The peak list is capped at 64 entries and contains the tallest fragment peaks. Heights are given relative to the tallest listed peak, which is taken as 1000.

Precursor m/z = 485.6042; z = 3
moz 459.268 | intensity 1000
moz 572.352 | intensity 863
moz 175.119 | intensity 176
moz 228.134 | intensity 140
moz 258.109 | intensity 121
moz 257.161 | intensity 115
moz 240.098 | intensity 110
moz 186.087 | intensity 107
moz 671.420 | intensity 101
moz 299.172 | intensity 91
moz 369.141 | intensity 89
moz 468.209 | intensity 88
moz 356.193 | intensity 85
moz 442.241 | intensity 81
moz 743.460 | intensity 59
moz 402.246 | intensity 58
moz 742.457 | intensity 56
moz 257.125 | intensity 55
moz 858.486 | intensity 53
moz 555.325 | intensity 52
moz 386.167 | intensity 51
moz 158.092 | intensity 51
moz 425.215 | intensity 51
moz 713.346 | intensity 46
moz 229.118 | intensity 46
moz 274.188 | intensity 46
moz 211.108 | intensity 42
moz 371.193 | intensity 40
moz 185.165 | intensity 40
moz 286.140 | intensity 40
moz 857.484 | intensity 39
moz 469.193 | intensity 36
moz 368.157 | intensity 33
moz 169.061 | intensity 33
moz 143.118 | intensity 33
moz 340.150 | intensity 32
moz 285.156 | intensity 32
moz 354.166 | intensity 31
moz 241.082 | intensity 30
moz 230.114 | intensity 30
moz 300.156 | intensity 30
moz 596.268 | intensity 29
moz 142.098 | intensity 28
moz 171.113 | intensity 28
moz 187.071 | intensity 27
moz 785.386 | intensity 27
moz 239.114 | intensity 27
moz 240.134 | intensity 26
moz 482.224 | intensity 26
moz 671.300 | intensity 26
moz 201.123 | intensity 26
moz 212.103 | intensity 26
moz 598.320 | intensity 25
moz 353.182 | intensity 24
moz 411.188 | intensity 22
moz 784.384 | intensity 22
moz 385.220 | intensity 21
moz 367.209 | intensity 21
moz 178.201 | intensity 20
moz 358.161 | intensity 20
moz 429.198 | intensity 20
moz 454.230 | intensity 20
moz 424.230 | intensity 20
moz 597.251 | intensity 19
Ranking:
* VQQEIDAVIGQVR	firm
Modified residues: none; Elemental formula: C62H107N19O21; Bonds covered: 10 of 12; Precursor neutral mass: 1453.791 Da; Order not fixed by the main ion series: V1-Q2, E4-I5
Fragment ions:
moz 459.268 | intensity 1000 | assignment y4
moz 572.352 | intensity 863 | assignment y5
moz 175.119 | intensity 176 | assignment y1
moz 228.134 | intensity 140 | assignment b2
moz 258.109 | intensity 121 | assignment internal QE
moz 257.161 | intensity 115 | assignment y2-NH3
moz 240.098 | intensity 110 | assignment internal QE-H2O
moz 186.087 | intensity 107 | assignment internal GQ
moz 671.420 | intensity 101 | assignment y6
moz 299.172 | intensity 91 | assignment internal IGQ
moz 369.141 | intensity 89 | assignment ?
moz 468.209 | intensity 88 | assignment b4-NH3
moz 356.193 | intensity 85 | assignment b3
moz 442.241 | intensity 81 | assignment y4-NH3
moz 743.460 | intensity 59 | assignment ?
moz 402.246 | intensity 58 | assignment y3
moz 742.457 | intensity 56 | assignment y7
moz 257.125 | intensity 55 | assignment internal QQ
moz 858.486 | intensity 53 | assignment ?
moz 555.325 | intensity 52 | assignment y5-NH3
moz 386.167 | intensity 51 | assignment internal QQE
moz 158.092 | intensity 51 | assignment y1-NH3
moz 425.215 | intensity 51 | assignment ?
moz 713.346 | intensity 46 | assignment b6
moz 229.118 | intensity 46 | assignment internal ID
moz 274.188 | intensity 46 | assignment y2
moz 211.108 | intensity 42 | assignment b2-NH3
moz 371.193 | intensity 40 | assignment internal QEI
moz 185.165 | intensity 40 | assignment ?
moz 286.140 | intensity 40 | assignment internal DAV
moz 857.484 | intensity 39 | assignment y8
moz 469.193 | intensity 36 | assignment ?
moz 368.157 | intensity 33 | assignment internal QQE-H2O
moz 169.061 | intensity 33 | assignment ?
moz 143.118 | intensity 33 | assignment internal AV-CO
moz 340.150 | intensity 32 | assignment internal EID-H2O
moz 285.156 | intensity 32 | assignment internal GQV
moz 354.166 | intensity 31 | assignment ?
moz 241.082 | intensity 30 | assignment ?
moz 230.114 | intensity 30 | assignment internal QE-CO
moz 300.156 | intensity 30 | assignment internal IDA
moz 596.268 | intensity 29 | assignment ?
moz 142.098 | intensity 28 | assignment ?
moz 171.113 | intensity 28 | assignment internal AV
moz 187.071 | intensity 27 | assignment internal DA
moz 785.386 | intensity 27 | assignment ?
moz 239.114 | intensity 27 | assignment ?
moz 240.134 | intensity 26 | assignment ?
moz 482.224 | intensity 26 | assignment ?
moz 671.300 | intensity 26 | assignment ?
moz 201.123 | intensity 26 | assignment internal ID-CO
moz 212.103 | intensity 26 | assignment ?
moz 598.320 | intensity 25 | assignment b5
moz 353.182 | intensity 24 | assignment internal QEI-H2O
moz 411.188 | intensity 22 | assignment ?
moz 784.384 | intensity 22 | assignment b7
moz 385.220 | intensity 21 | assignment y3-NH3
moz 367.209 | intensity 21 | assignment y10^3+
moz 178.201 | intensity 20 | assignment ?
moz 358.161 | intensity 20 | assignment internal EID
moz 429.198 | intensity 20 | assignment internal EIDA
moz 454.230 | intensity 20 | assignment ?
moz 424.230 | intensity 20 | assignment ?
moz 597.251 | intensity 19 | assignment ?

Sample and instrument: Origin (species): Mus musculus. Conditions of this sample: run type: fraction series; material: liver; genotype: Hlcs floxed; time: 24 h fasted; tmt mix: eGFP-injected control and iCre-injected Hlcs liver knockout; fraction: 23. Peptides were produced with trypsin as the protease. Acquired on Orbitrap Fusion Lumos with HCD.